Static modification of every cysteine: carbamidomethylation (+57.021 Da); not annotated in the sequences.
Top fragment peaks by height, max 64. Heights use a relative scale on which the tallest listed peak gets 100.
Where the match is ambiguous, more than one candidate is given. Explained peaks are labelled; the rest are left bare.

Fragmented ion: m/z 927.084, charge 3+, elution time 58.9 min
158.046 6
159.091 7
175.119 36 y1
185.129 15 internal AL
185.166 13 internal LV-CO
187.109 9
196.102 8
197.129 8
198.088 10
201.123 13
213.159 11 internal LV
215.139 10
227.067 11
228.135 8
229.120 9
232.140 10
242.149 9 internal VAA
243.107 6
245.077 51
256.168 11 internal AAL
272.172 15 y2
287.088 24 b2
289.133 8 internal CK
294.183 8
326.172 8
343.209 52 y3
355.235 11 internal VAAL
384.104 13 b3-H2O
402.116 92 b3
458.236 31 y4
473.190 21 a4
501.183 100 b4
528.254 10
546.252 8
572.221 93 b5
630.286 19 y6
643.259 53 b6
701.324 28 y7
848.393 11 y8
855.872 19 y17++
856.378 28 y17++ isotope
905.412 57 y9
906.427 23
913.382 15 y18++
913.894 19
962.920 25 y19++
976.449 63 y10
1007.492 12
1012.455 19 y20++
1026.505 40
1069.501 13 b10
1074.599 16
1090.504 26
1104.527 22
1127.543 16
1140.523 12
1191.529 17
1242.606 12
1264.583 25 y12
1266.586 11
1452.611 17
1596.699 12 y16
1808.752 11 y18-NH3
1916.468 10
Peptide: [Acetyl]-EDDVAALVVDNGSGMCKAGFAGDDAPR 0.90
Modifications: acetylation on the N-terminus; Theoretical neutral mass: 2778.2225 Da; Cleavages seen: 20 of 26

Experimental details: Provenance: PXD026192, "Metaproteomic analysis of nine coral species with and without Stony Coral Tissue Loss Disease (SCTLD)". Sample details: organism: Pseudodiploria clivosa; material: coral nubbin (tissue with skeleton). Protease for the digest: trypsin. The mass spectrometer used for acquisition was Orbitrap Fusion Lumos.